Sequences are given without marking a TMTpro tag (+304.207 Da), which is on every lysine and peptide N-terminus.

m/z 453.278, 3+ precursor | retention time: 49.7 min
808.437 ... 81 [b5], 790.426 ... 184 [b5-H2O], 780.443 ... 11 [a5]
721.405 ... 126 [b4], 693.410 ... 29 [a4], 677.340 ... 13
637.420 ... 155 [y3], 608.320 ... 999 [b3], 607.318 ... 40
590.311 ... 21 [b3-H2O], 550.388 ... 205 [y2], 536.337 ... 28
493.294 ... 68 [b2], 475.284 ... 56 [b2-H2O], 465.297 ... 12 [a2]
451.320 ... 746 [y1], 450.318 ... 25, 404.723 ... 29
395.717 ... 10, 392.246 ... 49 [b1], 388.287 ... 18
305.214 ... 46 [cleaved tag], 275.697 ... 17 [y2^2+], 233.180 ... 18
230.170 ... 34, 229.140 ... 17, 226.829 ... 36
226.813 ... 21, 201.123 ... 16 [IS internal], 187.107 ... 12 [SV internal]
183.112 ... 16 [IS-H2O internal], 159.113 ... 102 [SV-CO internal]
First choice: STDISVK
ID confidence: almost certain
Modified residues: only the fixed ones
Elemental formula: C47[13C]14H106N10[15N]4O19
Calculated monoisotopic mass: 1356.8110 Da
Explained intensity: 91%
Stretches of unproven order: none

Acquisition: The protease here was trypsin. Run on Orbitrap Fusion Lumos.